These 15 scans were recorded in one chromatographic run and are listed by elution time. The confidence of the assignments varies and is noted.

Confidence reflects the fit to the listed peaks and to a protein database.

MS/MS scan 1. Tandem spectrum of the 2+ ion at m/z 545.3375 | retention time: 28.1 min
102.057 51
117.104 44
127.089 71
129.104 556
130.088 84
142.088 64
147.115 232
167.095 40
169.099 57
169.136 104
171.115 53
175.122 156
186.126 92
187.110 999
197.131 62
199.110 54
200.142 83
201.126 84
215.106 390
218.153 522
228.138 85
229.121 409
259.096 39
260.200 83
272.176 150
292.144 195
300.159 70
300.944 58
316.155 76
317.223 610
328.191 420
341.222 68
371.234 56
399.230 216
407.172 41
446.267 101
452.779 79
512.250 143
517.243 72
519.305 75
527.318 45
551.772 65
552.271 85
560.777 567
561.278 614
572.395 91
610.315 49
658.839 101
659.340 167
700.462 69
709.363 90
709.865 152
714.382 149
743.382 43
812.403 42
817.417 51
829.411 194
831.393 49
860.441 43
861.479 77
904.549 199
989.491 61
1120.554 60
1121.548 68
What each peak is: y1 +R 175.122 | y5 572.395 | y6 +Q 700.462 | y8 +GF 904.549 | y8++ 452.779 | b2 +GK 186.126 | b2-NH3 169.099
Proposed peptide: GKGFQGVIKR
Reliability: 90%
Intensity explained: 7%
Observed mass: 1088.660 Da

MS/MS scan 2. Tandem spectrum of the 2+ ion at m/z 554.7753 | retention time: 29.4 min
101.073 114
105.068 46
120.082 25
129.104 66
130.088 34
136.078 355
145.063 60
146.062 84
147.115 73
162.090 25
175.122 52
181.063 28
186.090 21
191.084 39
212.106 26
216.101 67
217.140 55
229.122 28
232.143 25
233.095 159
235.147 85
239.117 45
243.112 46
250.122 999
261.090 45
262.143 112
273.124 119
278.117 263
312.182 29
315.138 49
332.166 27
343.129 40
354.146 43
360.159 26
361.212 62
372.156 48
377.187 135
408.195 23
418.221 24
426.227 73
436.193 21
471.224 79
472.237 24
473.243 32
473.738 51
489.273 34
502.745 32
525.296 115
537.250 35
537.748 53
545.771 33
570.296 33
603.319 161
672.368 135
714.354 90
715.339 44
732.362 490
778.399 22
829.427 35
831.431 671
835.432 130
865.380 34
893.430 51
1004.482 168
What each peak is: y1 +K 147.115 | y2 +D 262.143 | y3 +V 361.212 | y4 +Q 489.273 | y5 +N 603.319 | y6 +E 732.362 | y7 +V 831.431 | b2 +NY 278.117 | b3 +V 377.187 | y1-H2O 129.104 | y1-NH3 130.088 | y6-H2O 714.354 | y6-NH3 715.339 | b2-NH3 261.090 | b3-NH3 360.159 | a2 250.122 | precursor-H2O++ 545.771 | internal-VE 229.122 | internal-NQ 243.112 | internal-ENQ-H2O 354.146 | internal-ENQ 372.156 | internal-VENQ 471.224 | imm Q 101.073 | imm Y 136.078
Proposed peptide: NYVENQVDK
Reliability: 99%
Intensity explained: 65%
Protein's organism: Carnobacterium maltaromaticum
Observed mass: 1107.536 Da

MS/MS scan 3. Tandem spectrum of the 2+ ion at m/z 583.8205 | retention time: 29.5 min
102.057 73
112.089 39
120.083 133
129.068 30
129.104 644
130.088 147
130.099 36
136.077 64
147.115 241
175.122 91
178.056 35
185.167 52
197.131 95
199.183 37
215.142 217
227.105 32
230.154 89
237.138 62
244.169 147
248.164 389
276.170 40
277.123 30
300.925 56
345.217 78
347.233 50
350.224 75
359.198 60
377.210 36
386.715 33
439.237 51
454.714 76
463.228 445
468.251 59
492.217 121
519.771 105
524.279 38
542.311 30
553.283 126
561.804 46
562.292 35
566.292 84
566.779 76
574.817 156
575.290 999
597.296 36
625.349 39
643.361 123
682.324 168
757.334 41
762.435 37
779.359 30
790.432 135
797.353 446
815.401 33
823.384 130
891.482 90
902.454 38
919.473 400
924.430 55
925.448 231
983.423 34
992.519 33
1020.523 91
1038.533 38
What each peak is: y1 +K 147.115 | y2 +T 248.164 | y3 +E 377.210 | y4 +F 524.279 | b5 542.311 | b6 +T 643.361 | b7 +F 790.432 | b8 +E 919.473 | b9 +T 1020.523 | y1-H2O 129.104 | y1-NH3 130.088 | y2-H2O 230.154 | y3-H2O 359.198 | y9-H2O 992.519 | b6-H2O 625.349 | b7-H2O++ 386.715 | b8-NH3 902.454 | a7 762.435 | a8 891.482 | precursor-H2O++ 574.817 | internal-FE 277.123 | imm E 102.057 | imm R-NH3 112.089 | imm F 120.083
Proposed peptide: RIGNTTFETK
Reliability: 99%
Intensity explained: 40%
Protein's organism: Carnobacterium maltaromaticum
Observed mass: 1165.626 Da

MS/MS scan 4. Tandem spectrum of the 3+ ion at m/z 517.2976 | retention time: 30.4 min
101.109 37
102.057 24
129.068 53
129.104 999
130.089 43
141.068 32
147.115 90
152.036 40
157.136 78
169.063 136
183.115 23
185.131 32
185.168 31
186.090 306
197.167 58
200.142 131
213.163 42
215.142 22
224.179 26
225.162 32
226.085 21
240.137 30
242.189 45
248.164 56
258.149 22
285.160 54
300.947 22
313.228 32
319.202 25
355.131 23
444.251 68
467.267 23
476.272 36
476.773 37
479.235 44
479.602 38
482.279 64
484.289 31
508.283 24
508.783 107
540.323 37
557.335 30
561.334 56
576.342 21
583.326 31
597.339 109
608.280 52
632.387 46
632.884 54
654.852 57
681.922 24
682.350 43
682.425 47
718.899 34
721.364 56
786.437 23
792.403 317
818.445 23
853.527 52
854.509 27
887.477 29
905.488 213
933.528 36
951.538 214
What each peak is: y1 +K 147.115 | y4 +PAE 444.251 | y5 +L 557.335 | y8 +PAK 853.527 | y9++ +N 484.289 | y11++ +PE 597.339 | y12++ +D 654.852 | y13++ +K 718.899 | y13+++ 479.602 | b2 +IK 242.189 | y1-H2O 129.104 | y1-NH3 130.089 | y2-H2O 258.149 | b2-H2O 224.179 | b2-NH3 225.162 | imm K 101.109 | imm E 102.057
Proposed peptide: IKDPENPAKLPAEK
Reliability: 90%
Intensity explained: 37%
Protein's organism: Carnobacterium maltaromaticum
Observed mass: 1548.871 Da
Further peaks fit a co-eluting peptide: GQVLAKPGTITPHTK (3+, m/z 516.64): b2 186.090 | y2 248.164 | b3 285.160 | y4 482.279 | y5 583.326 | y9 951.538

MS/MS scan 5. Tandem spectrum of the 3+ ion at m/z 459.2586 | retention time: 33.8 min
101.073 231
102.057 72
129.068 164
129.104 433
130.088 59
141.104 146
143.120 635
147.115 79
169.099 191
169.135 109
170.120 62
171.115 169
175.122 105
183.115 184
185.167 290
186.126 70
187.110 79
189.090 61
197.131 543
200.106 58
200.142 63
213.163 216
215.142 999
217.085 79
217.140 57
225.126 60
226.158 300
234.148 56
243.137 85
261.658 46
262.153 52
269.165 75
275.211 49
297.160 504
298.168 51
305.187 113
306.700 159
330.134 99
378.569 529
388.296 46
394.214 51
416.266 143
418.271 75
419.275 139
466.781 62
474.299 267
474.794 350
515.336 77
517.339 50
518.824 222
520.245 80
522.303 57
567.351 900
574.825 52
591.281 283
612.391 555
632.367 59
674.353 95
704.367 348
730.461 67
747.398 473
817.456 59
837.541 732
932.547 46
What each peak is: y1 +K 147.115 | y2 +K 275.211 | y3 +L 388.296 | y6 +NDL 730.461 | y8 +TT 932.547 | y8++ 466.781 | y10++ +SE 574.825 | y1-H2O 129.104 | y1-NH3 130.088 | y9-H2O++ 522.303 | b3-H2O 297.160 | a1 101.073 | a2 200.142 | imm E 102.057
Proposed peptide: QVSETTNDLLKK
Reliability: 90%
Intensity explained: 14%
Observed mass: 1374.754 Da
Further peaks fit a co-eluting peptide: EIPAQPKPVIQR (3+, m/z 459.28): y1 175.122 | b2 243.137 | y3 416.266 | y4 515.336 | y5 612.391 | y7 837.541

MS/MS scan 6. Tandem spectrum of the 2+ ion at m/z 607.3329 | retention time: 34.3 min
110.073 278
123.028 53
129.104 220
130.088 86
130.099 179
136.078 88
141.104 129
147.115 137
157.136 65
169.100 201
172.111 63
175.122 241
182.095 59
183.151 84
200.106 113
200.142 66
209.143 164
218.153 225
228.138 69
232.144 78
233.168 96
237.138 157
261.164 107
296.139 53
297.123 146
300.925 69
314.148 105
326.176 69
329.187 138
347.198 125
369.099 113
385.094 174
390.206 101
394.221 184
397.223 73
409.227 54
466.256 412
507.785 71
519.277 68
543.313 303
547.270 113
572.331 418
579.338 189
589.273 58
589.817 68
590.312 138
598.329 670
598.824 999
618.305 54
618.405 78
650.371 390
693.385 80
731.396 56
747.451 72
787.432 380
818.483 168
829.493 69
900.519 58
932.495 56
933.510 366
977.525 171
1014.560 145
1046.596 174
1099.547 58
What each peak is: y1 +R 175.122 | y4 +LYQ 579.338 | y5 +A 650.371 | y6 +H 787.432 | y6++ 394.221 | y7 +L 900.519 | y8 +N 1014.560 | y8++ 507.785 | b2 +QA 200.106 | b3 +N 314.148 | b2-H2O 182.095 | b3-H2O 296.139 | b3-NH3 297.123 | b4-H2O 409.227 | b5-NH3 547.270 | b6-NH3 618.305 | b7-NH3 731.396 | a2 172.111 | precursor-H2O++ 598.329 | precursor-NH3++ 598.824 | internal-NL-CO 200.142 | internal-NL 228.138 | imm H 110.073 | imm Y 136.078
Proposed peptide: QANLHALYQR
Reliability: 99%
Intensity explained: 45%
Protein's organism: Carnobacterium maltaromaticum
Observed mass: 1212.651 Da

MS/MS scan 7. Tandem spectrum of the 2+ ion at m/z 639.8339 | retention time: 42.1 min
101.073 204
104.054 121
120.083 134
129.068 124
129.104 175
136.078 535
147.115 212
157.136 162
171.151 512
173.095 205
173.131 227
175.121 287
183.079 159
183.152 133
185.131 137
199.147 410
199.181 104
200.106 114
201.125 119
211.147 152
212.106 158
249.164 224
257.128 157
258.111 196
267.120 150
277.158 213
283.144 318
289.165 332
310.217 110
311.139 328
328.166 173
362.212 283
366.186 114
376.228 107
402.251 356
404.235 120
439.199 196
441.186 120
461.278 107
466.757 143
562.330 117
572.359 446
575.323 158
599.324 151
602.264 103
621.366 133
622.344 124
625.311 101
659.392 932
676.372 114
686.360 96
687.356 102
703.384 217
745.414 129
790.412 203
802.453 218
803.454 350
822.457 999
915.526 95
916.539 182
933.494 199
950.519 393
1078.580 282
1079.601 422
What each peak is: y1 +R 175.121 | y3 +GG 289.165 | y4 +L 402.251 | y6 +GI 572.359 | y7 +S 659.392 | y8 +Y 822.457 | y9 +Q 950.519 | y11 +GA 1078.580 | b3 +EAG 258.111 | y9-NH3 933.494 | y9-H2O++ 466.757 | b2-H2O 183.079 | b4-H2O 311.139 | b5-H2O 439.199 | b6-H2O 602.264 | a2 173.095 | internal-AG 129.068 | internal-AQ 200.106 | internal-GAQ 257.128 | internal-AGAQ 328.166 | imm Q 101.073 | imm Y 136.078
Proposed peptide: EAGAQYSGILGGR
Reliability: 99%
Intensity explained: 48%
Protein's organism: Carnobacterium maltaromaticum
Observed mass: 1277.653 Da
Further peaks fit a co-eluting peptide: VVYLVQATNAAK (2+, m/z 638.88): y1 147.115 | b2 199.147 | b3 362.212 | y6 575.323 | y7 703.384 | y8 802.453

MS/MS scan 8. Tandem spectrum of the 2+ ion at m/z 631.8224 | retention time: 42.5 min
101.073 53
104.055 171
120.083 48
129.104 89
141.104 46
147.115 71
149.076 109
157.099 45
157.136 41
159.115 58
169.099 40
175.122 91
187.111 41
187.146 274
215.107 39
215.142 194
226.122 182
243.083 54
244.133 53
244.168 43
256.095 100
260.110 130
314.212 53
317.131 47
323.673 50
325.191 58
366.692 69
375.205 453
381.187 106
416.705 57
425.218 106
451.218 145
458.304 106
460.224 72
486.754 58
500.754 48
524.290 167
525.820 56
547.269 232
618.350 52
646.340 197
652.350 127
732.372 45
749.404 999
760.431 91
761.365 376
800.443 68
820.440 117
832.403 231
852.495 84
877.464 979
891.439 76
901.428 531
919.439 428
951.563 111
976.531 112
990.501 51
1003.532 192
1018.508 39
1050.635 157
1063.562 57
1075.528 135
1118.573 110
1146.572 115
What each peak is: y1 +K 147.115 | y4 +PLT 458.304 | y7 +SNT 760.431 | y9 +GW 1003.532 | b2 +MQ 260.110 | b3 +G 317.131 | y1-H2O 129.104 | b2-NH3 243.083 | imm Q 101.073 | imm M 104.055
Proposed peptide: MQGWSNTPLTK
Reliability: 90%
Intensity explained: 11%
Protein's organism: Carnobacterium maltaromaticum
Observed mass: 1261.630 Da
Further peaks fit a co-eluting peptide: REFNVDASVGAPQVSYR (3+, m/z 632.33): y1 175.122 | y3 425.218 | y4 524.290 | b4 547.269 | b5 646.340 | y5 652.350 | y6 749.404 | b6 761.365 | y7 820.440 | b7 832.403 | y8 877.464 | b8 919.439 | y9 976.531 | b9 1018.508 | y10 1063.562 | b10 1075.528 | b11 1146.572

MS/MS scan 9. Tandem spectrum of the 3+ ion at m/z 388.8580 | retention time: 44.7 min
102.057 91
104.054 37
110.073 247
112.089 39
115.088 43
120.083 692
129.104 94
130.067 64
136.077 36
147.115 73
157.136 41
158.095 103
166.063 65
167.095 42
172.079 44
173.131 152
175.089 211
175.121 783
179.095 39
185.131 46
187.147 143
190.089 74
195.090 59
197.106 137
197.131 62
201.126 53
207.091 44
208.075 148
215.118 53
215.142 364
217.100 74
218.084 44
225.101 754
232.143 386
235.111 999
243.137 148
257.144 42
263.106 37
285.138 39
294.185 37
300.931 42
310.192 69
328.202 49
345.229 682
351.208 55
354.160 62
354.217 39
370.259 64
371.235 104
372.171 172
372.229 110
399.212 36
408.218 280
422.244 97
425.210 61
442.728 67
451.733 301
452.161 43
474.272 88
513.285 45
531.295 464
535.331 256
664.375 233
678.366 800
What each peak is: y1 +R 175.121 | y2 +G 232.143 | y3 +L 345.229 | y4 +E 474.272 | y5 +G 531.295 | y6 +F 678.366 | y7++ +H 408.218 | y8++ +S 451.733 | b2 +DF 263.106 | y1-NH3 158.095 | y2-NH3 215.118 | y3-NH3 328.202 | y5-H2O 513.285 | y5-H2O++ 257.144 | y7-H2O++ 399.212 | y8-H2O++ 442.728 | a2 235.111 | internal-SH-CO 197.106 | internal-SH-H2O 207.091 | internal-EL-CO 215.142 | internal-SH 225.101 | internal-EL 243.137 | internal-HF 285.138 | internal-FSH-H2O 354.160 | internal-FSH 372.171 | imm E 102.057 | imm H 110.073 | imm R-NH3 112.089 | imm F 120.083
Proposed peptide: DFSHFGELGR
Reliability: 99%
Intensity explained: 74%
Observed mass: 1163.552 Da

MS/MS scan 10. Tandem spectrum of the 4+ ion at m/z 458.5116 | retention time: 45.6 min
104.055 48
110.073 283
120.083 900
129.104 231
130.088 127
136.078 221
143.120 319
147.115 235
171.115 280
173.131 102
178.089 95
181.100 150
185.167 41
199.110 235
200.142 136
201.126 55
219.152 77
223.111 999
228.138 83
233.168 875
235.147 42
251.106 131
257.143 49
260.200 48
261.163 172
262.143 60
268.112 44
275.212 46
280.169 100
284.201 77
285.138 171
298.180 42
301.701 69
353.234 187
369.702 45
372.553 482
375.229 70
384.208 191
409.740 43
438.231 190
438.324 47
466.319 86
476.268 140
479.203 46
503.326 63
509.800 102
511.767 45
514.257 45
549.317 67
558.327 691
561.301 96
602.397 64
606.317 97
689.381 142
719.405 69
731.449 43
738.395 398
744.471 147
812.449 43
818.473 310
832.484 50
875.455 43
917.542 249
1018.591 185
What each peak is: y1 +K 147.115 | y2 +K 275.212 | y5 +TDD 606.317 | y6 +I 719.405 | y7 +L 832.484 | b3 +RPV 353.234 | b4 +I 466.319 | y1-H2O 129.104 | y1-NH3 130.088 | a4 438.324 | imm M 104.055
Proposed peptide: RPVITEATMLITDDKK
Reliability: 90%
Intensity explained: 11%
Protein's organism: Carnobacterium maltaromaticum
Observed mass: 1830.017 Da
Further peaks fit a co-eluting peptide: FLPTVSEVKLDK (3+, m/z 459.27): b2 261.163 | y2 262.143 | y3 375.229 | y4 503.326 | y5 602.397 | y7 818.473 | y8 917.542 | y9 1018.591

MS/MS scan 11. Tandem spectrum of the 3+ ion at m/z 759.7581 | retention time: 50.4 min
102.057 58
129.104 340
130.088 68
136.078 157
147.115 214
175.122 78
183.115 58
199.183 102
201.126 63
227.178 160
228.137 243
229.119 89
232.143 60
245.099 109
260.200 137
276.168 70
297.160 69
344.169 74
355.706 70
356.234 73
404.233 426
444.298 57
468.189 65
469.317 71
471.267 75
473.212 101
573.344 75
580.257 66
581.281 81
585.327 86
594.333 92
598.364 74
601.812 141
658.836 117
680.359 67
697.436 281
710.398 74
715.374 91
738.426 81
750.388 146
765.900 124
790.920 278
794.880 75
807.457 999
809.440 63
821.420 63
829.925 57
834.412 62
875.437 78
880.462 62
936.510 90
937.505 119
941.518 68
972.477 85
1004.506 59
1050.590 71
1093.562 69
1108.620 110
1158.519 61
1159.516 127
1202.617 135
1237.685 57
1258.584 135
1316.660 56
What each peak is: y1 +R 175.122 | y2 +G 232.143 | y4 +VI 444.298 | y5 +E 573.344 | y6 +H 710.398 | y6++ 355.706 | y7 +P 807.457 | y7++ 404.233 | y10 +STI 1108.620 | y11 +E 1237.685 | y14++ +PM(+15.99)V 790.920 | b3 +KNL 356.234 | b4 +I 469.317 | b5 +E 598.364 | b6 +V 697.436 | b8 +PM(+15.99) 941.518 | b8++ 471.267 | b10++ +VE 585.327 | precursor-CH4SO+++ 738.426 | internal-VPM(+15.99) 344.169 | internal-EVPM(+15.99) 473.212 | imm E 102.057
Proposed peptide: KNLIEVPM(+15.99)VESTIPHEVIGR
Reliability: 99%
Intensity explained: 43%
Protein's organism: Carnobacterium maltaromaticum
Observed mass: 2276.252 Da

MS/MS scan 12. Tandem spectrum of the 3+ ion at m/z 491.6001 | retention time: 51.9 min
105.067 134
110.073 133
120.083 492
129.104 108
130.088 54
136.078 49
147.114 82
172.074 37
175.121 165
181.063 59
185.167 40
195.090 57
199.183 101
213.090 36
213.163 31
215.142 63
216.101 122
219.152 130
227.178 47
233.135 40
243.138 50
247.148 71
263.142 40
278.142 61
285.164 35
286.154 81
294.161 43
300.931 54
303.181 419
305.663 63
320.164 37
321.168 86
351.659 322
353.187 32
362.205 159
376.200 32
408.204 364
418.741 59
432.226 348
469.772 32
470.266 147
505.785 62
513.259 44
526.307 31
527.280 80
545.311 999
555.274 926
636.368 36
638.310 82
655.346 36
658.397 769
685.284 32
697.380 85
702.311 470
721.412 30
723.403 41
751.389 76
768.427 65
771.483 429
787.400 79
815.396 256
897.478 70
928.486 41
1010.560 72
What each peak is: y1 +R 175.121 | y2 +Q 303.181 | y3 +E 432.226 | y4 +L 545.311 | y5 +L 658.397 | y6 +I 771.483 | b2 +HG 195.090 | b3 +V 294.161 | b4 +N 408.204 | b5 +F 555.274 | b5++ 278.142 | b6 +M(+15.99) 702.311 | b6++ 351.659 | b7 +I 815.396 | b8 +L 928.486 | y2-NH3 286.154 | b6-CH4SO 638.310 | b6-NH3 685.284 | a5 527.280 | a7 787.400 | precursor-CH4SO+++ 470.266 | internal-IL-CO 199.183 | internal-LE-CO 215.142 | internal-IL 227.178 | internal-LE 243.138 | imm H 110.073 | imm F 120.083
Proposed peptide: HGVNFM(+15.99)ILLEQR
Reliability: 99%
Intensity explained: 76%
Observed mass: 1471.778 Da

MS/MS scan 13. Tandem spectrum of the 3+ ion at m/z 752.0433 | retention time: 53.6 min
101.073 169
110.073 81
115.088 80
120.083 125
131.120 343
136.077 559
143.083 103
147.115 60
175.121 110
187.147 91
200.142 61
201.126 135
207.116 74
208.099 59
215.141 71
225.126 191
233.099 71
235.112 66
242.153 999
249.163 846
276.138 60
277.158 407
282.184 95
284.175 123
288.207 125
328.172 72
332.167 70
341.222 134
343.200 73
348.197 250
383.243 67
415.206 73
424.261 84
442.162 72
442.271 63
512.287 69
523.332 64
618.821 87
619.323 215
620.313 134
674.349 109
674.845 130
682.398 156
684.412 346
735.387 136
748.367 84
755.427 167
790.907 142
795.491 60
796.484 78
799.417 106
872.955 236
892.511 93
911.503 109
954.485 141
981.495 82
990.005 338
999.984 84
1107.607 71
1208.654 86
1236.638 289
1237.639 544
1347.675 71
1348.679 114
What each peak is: y1 +R 175.121 | y6 748.367 | y16++ 999.984 | b2 +AA 143.083 | a2 115.088 | imm H 110.073 | imm F 120.083 | imm Y 136.077
Proposed peptide: AALDFLNHSFYNLQDSKDR
Reliability: 60%
Observed mass: 2253.108 Da

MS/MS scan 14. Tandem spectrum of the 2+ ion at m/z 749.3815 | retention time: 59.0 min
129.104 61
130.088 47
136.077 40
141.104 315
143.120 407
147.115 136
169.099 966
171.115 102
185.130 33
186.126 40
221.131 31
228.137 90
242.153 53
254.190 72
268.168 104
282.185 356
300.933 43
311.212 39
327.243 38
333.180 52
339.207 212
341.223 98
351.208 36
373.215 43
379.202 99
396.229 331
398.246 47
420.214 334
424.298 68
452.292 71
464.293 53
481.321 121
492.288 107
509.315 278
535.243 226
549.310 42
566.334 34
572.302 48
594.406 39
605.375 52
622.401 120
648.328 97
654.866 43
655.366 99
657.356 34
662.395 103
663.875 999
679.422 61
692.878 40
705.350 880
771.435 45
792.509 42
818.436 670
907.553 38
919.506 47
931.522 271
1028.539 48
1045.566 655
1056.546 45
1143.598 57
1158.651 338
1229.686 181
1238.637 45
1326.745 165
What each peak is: y1 +K 147.115 | y3 +PE 373.215 | y7 771.435 | y1-NH3 130.088 | imm Y 136.077
Proposed peptide: EMGYFVGILDPEK
Reliability: 90%
Intensity explained: 3%
Protein's organism: Carnobacterium maltaromaticum
Observed mass: 1496.748 Da

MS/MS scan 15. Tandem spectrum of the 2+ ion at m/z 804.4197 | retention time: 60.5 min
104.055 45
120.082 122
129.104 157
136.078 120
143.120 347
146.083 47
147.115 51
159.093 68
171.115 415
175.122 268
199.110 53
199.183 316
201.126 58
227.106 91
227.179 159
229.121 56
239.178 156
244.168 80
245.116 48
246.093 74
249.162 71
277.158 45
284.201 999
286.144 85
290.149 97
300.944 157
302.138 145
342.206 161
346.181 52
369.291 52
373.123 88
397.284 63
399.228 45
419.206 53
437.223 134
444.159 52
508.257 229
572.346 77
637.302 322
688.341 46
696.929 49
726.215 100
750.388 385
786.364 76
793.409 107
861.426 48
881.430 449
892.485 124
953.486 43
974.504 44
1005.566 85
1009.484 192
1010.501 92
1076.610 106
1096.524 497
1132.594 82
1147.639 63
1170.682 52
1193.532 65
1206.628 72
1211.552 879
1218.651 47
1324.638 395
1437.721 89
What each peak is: y1 +R 175.122 | y2 +D 290.149 | y3 +F 437.223 | y4 +A 508.257 | y5 +E 637.302 | y6 +I 750.388 | y7 +M 881.430 | y8 +Q 1009.484 | y9 +S 1096.524 | y10 +D 1211.552 | y11 +L 1324.638 | y12 +L 1437.721 | b2 +GI 171.115 | b3 +L 284.201 | b4 +L 397.284 | y3-H2O 419.206 | y10-H2O 1193.532 | a2 143.120 | a4 369.291 | internal-IL-CO 199.183 | internal-LD-CO 201.126 | internal-IL 227.179 | internal-LD 229.121 | internal-LLD 342.206 | imm M 104.055 | imm F 120.082
Proposed peptide: GILLDSQMIEAFDR
Reliability: 99%
Intensity explained: 70%
Protein's organism: Carnobacterium maltaromaticum
Observed mass: 1606.825 Da

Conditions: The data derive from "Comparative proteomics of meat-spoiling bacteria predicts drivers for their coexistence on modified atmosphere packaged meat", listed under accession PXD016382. Digestion protease: trypsin. Instrument = Q Exactive HF-X; fragmentation = HCD.